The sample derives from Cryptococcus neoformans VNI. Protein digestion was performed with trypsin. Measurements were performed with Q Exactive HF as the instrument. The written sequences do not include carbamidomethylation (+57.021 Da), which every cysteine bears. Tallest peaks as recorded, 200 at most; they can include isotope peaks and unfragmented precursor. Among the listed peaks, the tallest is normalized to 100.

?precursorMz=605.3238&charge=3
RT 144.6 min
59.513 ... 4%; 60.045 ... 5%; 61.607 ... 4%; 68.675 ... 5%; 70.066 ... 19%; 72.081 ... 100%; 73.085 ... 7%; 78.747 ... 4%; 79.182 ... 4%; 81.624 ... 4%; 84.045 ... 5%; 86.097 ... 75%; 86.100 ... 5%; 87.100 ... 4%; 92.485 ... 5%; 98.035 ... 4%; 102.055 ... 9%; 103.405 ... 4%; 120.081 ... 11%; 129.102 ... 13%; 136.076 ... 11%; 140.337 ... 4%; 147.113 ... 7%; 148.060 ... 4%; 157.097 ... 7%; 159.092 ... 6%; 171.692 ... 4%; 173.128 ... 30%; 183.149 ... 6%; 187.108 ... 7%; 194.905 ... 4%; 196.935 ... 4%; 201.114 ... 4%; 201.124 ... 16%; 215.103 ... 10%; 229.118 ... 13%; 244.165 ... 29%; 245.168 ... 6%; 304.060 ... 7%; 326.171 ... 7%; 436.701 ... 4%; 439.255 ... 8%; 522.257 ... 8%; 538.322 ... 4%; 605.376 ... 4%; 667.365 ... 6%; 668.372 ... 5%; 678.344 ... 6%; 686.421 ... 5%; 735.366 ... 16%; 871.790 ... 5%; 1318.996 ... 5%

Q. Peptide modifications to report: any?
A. Modifications to report: none.

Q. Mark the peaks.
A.
147.113 → y1 +K
244.165 → y2 +P
522.257 → y4 +YD
678.344 → y6 +GV
735.366 → y7 +G
229.118 → b2 +LD
326.171 → b3 +P
439.255 → b4 +L
667.365 → b6 +DI
129.102 → y1-H2O
201.124 → a2
157.097 → int. VG
187.108 → int. VD-CO
215.103 → int. VD
538.322 → int. PLDIV
70.066 → imm P
72.081 → imm V
86.097 → imm L/I
136.076 → imm Y
73.085 → imm V 13C
87.100 → imm L/I 13C
245.168 → y2 13C
668.372 → b6 13C

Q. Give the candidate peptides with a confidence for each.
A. LDPLDIVVDVGGVYDPK
Chance of being right: 99%

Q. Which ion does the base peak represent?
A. m/z 72.081 is identified as imm V, representing the immonium ion of valine.